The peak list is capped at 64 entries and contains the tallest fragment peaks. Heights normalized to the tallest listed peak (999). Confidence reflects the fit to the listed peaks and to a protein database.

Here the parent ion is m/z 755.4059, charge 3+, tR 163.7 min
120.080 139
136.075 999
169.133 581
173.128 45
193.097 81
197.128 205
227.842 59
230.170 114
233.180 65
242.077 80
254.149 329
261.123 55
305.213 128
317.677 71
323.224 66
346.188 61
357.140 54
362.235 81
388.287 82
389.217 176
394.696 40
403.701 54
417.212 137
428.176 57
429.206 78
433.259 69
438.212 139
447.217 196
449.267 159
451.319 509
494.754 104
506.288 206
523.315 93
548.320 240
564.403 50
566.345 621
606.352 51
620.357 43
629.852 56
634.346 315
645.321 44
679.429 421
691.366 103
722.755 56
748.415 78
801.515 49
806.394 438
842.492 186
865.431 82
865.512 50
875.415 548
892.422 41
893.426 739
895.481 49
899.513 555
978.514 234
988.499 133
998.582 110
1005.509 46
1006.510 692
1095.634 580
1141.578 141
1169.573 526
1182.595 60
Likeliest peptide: [TMTpro]-GSGQGDSLYPVGYLDK[TMTpro]
Confidence: 0.99
Also possible: none found
Modifications: a TMTpro tag on the N-terminus and a TMTpro tag on K16
Elemental formula: C89[13C]14H160N20[15N]4O32
Theoretical neutral mass: 2263.1982 Da
Precursor error: -1.0 ppm
Bond coverage: 15 of 15
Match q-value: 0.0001
Source protein: ER membrane protein complex subunit 4 (EMC4, Q5J8M3)
Protein positions: 35-50
Fragment matches:
imm. Y	136.08
PV-CO internal	169.13
PV internal	197.13
PVG internal	254.15
YP internal	261.12
intact tag	305.21
b1	362.24
YPVG internal	417.21
b2	449.27
y1	451.32
b3	506.29
y7(2+)	548.32
y2	566.35
a4	606.35
y8(2+)	629.85
b4	634.35
PVGYLD internal	645.32
y3	679.43
b5	691.37
b6	806.39
y4	842.49
a7	865.43
b7-H2O	875.42
b7	893.43
y5	899.51
a8	978.51
b8-H2O	988.50
y6	998.58
b8	1006.51
y7	1095.63
a9	1141.58
b9	1169.57

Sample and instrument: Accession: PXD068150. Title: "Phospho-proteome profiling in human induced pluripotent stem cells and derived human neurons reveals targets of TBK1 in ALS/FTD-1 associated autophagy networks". Sample source (organism): Homo sapiens. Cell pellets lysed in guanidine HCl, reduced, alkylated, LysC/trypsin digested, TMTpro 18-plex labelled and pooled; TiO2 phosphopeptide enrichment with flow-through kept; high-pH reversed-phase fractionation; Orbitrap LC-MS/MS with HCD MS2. Recorded for this sample: method: TMTpro 18-plex, Orbitrap HCD MS2. Digestion: trypsin. The fragments were produced by HCD.